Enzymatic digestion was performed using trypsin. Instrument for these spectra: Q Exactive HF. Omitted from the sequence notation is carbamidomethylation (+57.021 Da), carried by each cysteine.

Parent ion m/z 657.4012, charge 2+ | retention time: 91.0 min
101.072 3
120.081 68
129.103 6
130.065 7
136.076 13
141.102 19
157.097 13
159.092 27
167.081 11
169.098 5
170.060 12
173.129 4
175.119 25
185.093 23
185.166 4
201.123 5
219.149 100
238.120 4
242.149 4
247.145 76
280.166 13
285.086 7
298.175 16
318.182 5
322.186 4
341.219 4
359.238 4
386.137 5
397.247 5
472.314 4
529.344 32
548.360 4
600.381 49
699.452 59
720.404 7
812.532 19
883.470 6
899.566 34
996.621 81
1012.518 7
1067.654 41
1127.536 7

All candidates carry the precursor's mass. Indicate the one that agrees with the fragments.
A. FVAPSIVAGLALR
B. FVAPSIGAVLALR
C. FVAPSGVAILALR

Select A (FVAPSIVAGLALR). Matched b and y ion counts: 11 for A, 9 for B and 8 for C.

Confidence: secure, 99%
Interpreted peaks: 120.081 F immonium, 141.102 internal AP-CO, 157.097 internal PS-CO, 167.081 internal PS-H2O, 169.098 internal AP, 173.129 internal SI-CO, 175.119 y1, 185.093 internal PS, 201.123 internal SI, 219.149 a2, 242.149 internal AGL, 247.145 b2, 280.166 internal PSI-H2O, 298.175 internal PSI, 318.182 b3, 341.219 internal IVAG, 359.238 y3, 397.247 internal PSIV, 529.344 y5, 600.381 y6, 699.452 y7, 812.532 y8, 899.566 y9, 996.621 y10, 1067.654 y11